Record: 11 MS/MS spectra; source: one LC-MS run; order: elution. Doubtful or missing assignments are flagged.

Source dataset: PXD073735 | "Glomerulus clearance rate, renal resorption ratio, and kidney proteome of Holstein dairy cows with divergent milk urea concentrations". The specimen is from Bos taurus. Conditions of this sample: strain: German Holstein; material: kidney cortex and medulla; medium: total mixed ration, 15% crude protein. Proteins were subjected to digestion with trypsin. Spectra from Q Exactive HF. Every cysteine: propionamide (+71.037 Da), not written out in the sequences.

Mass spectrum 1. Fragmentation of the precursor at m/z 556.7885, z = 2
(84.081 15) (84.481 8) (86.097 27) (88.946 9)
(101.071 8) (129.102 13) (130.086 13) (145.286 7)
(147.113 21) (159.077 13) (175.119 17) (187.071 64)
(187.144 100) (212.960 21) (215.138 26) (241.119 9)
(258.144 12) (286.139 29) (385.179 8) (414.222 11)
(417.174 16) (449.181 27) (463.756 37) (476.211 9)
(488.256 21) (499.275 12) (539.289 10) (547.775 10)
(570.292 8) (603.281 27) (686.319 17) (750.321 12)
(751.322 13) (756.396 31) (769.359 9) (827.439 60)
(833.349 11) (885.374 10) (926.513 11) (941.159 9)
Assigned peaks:
147.113	y1
756.396	y7
827.439	y8
414.222	y8++
926.513	y9
463.756	y9++
499.275	y10++
187.071	b2
286.139	b3
570.292	b6
129.102	y1-H2O
130.086	y1-NH3
159.077	a2
258.144	a3
547.775	parent-H2O++
84.081	K-NH3 immonium
Possible identities:
#1 DAVAGRPPSDK (probable, 95%)
Calculated monoisotopic mass: 1111.5622 Da | Precursor mass error: +0.2 ppm | Protein match: Atlastin GTPase 3 (ATL3, A0AAA9TZB6) | Residues: 609-619 | Species: Bos taurus | Measured neutral mass: 1111.562 Da

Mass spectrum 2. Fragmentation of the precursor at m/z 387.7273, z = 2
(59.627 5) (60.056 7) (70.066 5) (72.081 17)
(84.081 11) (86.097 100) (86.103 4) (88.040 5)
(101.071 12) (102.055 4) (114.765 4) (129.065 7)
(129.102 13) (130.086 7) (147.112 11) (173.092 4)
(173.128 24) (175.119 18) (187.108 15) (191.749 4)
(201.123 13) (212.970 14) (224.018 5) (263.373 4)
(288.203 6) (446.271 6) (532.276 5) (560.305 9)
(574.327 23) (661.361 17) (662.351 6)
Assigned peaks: none
Possible identities: no reliable match
Measured neutral mass: 773.440 Da

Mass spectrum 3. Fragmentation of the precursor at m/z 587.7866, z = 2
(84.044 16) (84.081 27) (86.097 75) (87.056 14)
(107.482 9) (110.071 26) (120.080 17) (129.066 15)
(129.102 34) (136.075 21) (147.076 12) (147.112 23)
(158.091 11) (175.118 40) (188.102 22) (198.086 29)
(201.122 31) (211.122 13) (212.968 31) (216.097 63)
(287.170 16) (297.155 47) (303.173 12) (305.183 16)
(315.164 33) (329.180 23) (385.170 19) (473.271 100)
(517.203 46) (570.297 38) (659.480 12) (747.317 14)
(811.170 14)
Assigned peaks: none
Possible identities: none found
Measured neutral mass: 1173.559 Da

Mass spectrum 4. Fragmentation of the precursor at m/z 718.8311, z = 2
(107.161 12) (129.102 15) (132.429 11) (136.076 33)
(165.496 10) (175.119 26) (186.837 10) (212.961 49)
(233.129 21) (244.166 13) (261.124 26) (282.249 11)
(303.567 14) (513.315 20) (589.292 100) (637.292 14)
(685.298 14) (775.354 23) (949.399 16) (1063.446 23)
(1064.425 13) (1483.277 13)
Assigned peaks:
175.119	y1
589.292	y5
775.354	y7
949.399	y8
1063.446	y9
637.292	y11++
261.124	b2
233.129	a2
685.298	internal-PLNCAD
136.076	Y immonium
Possible identities:
#1 YPLNCADPTSER (probable, 90%)
Calculated monoisotopic mass: 1435.6402 Da | Precursor mass error: +5.2 ppm | Protein match: Tyrosine-protein phosphatase non-receptor type (PTPN11, A0AAA9ST00) | Residues: 105-116 | Species: Bos taurus | Measured neutral mass: 1435.648 Da

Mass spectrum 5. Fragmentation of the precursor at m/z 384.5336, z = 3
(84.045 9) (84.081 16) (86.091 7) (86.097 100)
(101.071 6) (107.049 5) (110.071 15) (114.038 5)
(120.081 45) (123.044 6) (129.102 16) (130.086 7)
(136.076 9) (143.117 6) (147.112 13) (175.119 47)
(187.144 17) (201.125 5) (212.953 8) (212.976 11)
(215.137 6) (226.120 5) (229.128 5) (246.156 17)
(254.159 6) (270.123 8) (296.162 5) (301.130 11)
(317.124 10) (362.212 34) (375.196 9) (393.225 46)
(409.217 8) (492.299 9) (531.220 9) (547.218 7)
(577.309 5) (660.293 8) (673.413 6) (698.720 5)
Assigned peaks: none
Possible identities: none found
Measured neutral mass: 1150.579 Da

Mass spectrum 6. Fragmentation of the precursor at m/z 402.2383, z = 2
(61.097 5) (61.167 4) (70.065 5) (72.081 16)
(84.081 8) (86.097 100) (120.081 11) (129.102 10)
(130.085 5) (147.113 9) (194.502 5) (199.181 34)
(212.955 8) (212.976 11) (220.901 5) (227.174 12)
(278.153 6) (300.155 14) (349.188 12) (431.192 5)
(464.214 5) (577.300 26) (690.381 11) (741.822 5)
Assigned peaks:
147.113	y1
278.153	y2
349.188	y3
464.214	y4
577.300	y5
690.381	y6
227.174	b2
129.102	y1-H2O
130.085	y1-NH3
199.181	a2
300.155	internal-LDA
431.192	internal-LDAM
84.081	K-NH3 immonium
86.097	L/I immonium
Possible identities:
#1 LLLDAMK (probable, 95%)
Calculated monoisotopic mass: 802.4623 Da | Precursor mass error: -0.3 ppm | Protein match: Mitochondrial inner membrane protease ATP23 (ATP23, F1MY08) | Residues: 68-74 | Species: Bos taurus | Measured neutral mass: 802.462 Da

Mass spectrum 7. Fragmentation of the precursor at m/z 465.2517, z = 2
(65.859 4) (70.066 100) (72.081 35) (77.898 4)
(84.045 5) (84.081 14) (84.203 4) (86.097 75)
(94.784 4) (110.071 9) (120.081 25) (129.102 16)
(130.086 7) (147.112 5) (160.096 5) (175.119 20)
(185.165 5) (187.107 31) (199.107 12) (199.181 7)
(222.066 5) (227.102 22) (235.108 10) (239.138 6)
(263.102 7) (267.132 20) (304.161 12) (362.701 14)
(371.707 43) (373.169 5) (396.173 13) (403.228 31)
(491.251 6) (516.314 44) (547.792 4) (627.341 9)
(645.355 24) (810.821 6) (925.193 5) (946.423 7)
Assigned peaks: none
Possible identities: none found
Measured neutral mass: 928.489 Da

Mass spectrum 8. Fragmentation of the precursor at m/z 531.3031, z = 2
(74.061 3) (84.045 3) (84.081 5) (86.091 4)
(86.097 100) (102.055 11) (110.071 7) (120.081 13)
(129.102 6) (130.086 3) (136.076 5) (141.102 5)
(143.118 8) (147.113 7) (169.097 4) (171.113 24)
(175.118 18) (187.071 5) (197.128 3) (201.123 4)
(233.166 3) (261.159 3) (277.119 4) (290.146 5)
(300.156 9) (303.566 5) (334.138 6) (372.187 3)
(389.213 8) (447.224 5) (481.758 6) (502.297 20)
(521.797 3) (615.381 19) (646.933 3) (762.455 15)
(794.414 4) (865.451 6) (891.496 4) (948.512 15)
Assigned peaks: none
Possible identities: unidentified
Measured neutral mass: 1060.592 Da

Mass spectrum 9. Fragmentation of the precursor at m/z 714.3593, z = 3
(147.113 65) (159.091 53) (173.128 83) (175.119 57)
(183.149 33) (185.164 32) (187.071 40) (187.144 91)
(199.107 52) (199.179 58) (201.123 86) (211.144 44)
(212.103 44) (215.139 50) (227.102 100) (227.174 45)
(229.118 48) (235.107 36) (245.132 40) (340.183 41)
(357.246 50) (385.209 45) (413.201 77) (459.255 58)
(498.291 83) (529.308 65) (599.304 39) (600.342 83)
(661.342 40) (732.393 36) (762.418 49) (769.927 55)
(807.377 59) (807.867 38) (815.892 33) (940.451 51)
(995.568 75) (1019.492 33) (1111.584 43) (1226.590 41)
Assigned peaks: none
Possible identities: not identified
Measured neutral mass: 2140.056 Da

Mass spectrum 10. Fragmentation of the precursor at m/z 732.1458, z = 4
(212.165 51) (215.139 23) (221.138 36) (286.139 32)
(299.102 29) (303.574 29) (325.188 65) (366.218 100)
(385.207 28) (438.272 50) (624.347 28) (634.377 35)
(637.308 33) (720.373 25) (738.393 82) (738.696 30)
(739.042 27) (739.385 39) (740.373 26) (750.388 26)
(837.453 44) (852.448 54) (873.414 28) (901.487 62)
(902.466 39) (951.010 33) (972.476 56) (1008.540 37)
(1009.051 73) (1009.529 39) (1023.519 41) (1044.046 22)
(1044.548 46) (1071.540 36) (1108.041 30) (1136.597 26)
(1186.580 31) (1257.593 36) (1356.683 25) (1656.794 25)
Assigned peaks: none
Possible identities: no confident match
Measured neutral mass: 2924.554 Da

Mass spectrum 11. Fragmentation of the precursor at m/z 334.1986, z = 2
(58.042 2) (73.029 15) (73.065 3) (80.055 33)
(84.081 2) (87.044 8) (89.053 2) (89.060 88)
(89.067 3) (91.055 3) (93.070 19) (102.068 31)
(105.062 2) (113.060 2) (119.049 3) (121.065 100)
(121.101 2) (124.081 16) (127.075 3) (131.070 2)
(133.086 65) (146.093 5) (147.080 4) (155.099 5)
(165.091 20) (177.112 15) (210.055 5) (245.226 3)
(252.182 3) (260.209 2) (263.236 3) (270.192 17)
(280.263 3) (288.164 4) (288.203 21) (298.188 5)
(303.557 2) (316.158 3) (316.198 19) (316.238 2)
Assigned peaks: none
Possible identities: no reliable match
Measured neutral mass: 666.383 Da